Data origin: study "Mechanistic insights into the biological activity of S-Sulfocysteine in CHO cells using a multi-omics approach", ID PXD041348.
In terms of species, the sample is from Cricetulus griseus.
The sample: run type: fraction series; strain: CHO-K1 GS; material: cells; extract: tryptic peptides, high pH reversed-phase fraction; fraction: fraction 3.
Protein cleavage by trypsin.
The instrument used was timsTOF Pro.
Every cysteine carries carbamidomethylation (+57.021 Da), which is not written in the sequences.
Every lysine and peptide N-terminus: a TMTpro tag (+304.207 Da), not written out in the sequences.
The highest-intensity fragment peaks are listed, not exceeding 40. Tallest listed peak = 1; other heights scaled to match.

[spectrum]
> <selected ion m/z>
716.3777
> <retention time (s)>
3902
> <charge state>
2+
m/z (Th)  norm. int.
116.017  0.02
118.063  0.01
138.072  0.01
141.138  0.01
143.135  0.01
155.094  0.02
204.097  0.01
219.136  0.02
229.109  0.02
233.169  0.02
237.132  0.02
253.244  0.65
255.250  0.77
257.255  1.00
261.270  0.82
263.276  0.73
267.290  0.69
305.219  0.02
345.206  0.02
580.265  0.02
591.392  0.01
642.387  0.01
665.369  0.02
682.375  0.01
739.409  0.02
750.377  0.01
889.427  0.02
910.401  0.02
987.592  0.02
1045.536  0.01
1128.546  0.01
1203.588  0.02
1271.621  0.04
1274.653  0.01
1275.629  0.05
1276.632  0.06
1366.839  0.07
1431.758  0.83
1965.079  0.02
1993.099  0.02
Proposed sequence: DCLGCAK, probability 90%
PTMs: only the fixed ones; Molecular formula: C47[13C]14H104N12[15N]4O18S2; Theoretical neutral mass: 1430.7507 Da; Mass error: -6.9 ppm; Bonds covered: 4 of 6; Precursor neutral mass: 1430.741 Da
Fragment assignments: b2 = 580.27; a3 = 665.37; y3 = 682.38; y4 = 739.41; b4 = 750.38; b5 = 910.40